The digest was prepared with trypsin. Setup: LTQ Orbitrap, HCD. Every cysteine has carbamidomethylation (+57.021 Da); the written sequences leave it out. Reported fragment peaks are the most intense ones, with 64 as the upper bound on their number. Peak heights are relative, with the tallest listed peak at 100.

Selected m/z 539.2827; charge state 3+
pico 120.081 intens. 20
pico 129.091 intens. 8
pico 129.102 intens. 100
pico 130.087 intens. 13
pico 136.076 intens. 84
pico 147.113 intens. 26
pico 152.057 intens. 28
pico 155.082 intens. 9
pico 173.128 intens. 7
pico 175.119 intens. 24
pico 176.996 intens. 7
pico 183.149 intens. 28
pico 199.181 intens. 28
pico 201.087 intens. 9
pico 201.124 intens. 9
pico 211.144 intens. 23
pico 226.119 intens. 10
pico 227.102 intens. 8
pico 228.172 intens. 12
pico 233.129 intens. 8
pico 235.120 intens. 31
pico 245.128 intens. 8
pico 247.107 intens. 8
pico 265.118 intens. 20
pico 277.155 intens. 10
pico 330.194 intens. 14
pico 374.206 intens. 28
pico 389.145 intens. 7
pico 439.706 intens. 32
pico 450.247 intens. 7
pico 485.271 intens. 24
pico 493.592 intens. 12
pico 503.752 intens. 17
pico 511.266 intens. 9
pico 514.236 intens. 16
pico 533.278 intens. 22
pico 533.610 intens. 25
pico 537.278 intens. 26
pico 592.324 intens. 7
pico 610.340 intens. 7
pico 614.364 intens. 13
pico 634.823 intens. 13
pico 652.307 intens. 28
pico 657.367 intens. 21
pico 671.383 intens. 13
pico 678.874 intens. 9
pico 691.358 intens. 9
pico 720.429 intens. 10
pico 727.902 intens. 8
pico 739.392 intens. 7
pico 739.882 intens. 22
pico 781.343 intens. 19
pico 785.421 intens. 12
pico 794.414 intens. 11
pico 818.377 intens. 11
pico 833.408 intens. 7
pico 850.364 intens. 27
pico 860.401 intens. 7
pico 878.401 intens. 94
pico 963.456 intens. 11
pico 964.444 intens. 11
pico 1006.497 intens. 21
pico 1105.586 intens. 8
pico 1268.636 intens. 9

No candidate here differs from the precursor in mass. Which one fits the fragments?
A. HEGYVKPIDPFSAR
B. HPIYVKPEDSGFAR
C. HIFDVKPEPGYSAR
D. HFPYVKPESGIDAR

Candidate B.

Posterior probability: 99%
Fragment annotation: 120.081 [immonium F], 136.076 [immonium Y], 175.119 [y1], 183.149 [internal PI-CO], 211.144 [internal PI], 227.102 [internal PE], 228.172 [internal VK], 235.120 [b2], 277.155 [internal IY], 330.194 [b3-H2O], 374.206 [internal PIY], 439.706 [y8^2], 450.247 [y4], 493.592 [y13^3], 503.752 [y9^2], 511.266 [b4], 533.278 [precursor-H2O^3], 533.610 [precursor-NH3^3], 537.278 [y5], 592.324 [b5-H2O], 610.340 [b5], 634.823 [y11^2], 652.307 [y6], 691.358 [y12^2], 720.429 [b6-H2O], 739.882 [y13^2], 781.343 [y7], 860.401 [y8-H2O], 878.401 [y8], 1006.497 [y9], 1268.636 [y11]